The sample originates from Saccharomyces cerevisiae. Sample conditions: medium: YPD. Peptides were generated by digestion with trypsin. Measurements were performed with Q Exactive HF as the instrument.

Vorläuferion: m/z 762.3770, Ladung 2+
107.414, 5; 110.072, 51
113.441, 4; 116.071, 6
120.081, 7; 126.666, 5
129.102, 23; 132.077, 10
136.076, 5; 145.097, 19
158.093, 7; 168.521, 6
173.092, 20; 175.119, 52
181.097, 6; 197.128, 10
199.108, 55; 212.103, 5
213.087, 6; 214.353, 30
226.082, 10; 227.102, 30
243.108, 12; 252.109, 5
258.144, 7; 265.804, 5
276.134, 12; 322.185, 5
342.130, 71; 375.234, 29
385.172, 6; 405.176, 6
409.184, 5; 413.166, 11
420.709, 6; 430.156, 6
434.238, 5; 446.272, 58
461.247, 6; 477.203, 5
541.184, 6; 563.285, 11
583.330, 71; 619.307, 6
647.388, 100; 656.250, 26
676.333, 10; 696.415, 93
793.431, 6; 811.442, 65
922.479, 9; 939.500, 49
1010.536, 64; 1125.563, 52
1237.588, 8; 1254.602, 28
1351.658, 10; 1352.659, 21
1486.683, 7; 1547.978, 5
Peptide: ATPEDAQDIHASIR (confidence 99%)
Modifications: none; Theoretical neutral mass: 1522.7376 Da; Precursor error: +1.2 ppm; Share of listed intensity explained: 73%; Backbone bonds with an ion: 11 of 13; From protein: Triosephosphate isomerase (TPI1, P00942); Location: 176-189; Protein's organism: Saccharomyces cerevisiae; Precursor neutral mass: 1522.739 Da; Specificity: one end was not made by the enzyme
Peak annotations:
imm. H 110.072
a2+ 145.097
y1-NH3+ 158.093
b2+ 173.092
y1+ 175.119
int TP-H2O 181.097
int TP 199.108
int PE 227.102
int IHA 322.185
int PED 342.130
y3+ 375.234
int PEDA 413.166
int DAQD 430.156
y4+ 446.272
y8-H2O++ 461.247
y10++ 563.285
y5+ 583.330
int PEDAQD 656.250
y12++ 676.333
y6+ 696.415
y7-H2O+ 793.431
y7+ 811.442
y8-NH3+ 922.479
y8+ 939.500
y9+ 1010.536
y10+ 1125.563
y11-NH3+ 1237.588
y11+ 1254.602
y12+ 1351.658